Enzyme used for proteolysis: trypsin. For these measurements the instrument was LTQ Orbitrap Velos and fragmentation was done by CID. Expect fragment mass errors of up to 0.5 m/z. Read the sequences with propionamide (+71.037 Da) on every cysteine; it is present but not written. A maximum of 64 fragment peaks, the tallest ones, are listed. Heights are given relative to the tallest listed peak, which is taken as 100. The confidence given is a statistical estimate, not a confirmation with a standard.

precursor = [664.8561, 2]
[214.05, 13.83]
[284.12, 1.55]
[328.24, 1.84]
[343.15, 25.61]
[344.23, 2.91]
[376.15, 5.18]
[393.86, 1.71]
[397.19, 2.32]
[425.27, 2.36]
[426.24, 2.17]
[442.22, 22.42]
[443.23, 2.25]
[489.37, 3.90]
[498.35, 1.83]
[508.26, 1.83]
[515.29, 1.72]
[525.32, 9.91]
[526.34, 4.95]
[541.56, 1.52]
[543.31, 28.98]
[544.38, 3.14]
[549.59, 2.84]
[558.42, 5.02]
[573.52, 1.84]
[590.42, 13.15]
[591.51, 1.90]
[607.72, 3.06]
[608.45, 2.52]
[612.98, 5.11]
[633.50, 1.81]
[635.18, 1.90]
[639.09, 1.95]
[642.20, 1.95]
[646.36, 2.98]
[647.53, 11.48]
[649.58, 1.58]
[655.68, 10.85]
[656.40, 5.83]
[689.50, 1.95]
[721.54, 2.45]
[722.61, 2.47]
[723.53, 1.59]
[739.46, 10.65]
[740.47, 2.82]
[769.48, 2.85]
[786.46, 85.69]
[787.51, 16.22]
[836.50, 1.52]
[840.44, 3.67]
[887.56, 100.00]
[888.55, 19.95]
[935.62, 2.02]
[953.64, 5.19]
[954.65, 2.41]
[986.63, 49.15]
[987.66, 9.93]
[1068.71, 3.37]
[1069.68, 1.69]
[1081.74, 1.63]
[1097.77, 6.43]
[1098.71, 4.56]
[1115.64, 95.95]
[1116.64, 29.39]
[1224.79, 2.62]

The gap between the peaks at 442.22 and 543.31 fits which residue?
A difference of 101.09 is observed; it matches threonine (T), residue mass 101.05.

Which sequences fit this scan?
NVEVTPVTLDNK (0.99)

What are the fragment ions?
* 376.15 = y3 +DNK
* 489.37 = y4 +L
* 590.42 = y5 +T
* 786.46 = y7 +PV
* 887.56 = y8 +T
* 986.63 = y9 +V
* 1115.64 = y10 +E
* 558.42 = y10 2+
* 214.05 = b2 +NV
* 343.15 = b3 +E
* 442.22 = b4 +V
* 543.31 = b5 +T
* 739.46 = b7 +PV
* 840.44 = b8 +T
* 953.64 = b9 +L
* 1068.71 = b10 +D
* 769.48 = y7-NH3
* 1097.77 = y10-H2O
* 425.27 = b4-NH3
* 525.32 = b5-H2O
* 721.54 = b7-H2O
* 935.62 = b9-H2O
* 655.68 = precursor-H2O 2+
* 443.23 = b4 13C
* 544.38 = b5 13C
* 591.51 = y5 13C
* 740.47 = b7 13C
* 787.51 = y7 13C
* 888.55 = y8 13C
* 954.65 = b9 13C
* 987.66 = y9 13C
* 1069.68 = b10 13C
* 1098.71 = y10-H2O 13C
* 1116.64 = y10 13C

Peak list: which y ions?
y3, y4, y5, y7, y8, y9 and y10.

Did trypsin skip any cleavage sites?
No site was missed.

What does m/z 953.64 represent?
For m/z 953.64, the assignment is b9: the first 9 residues (NVEVTPVTL), charge 1+.

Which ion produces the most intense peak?
m/z 887.56 corresponds to y8, i.e. the last 8 residues (TPVTLDNK), charge 1+.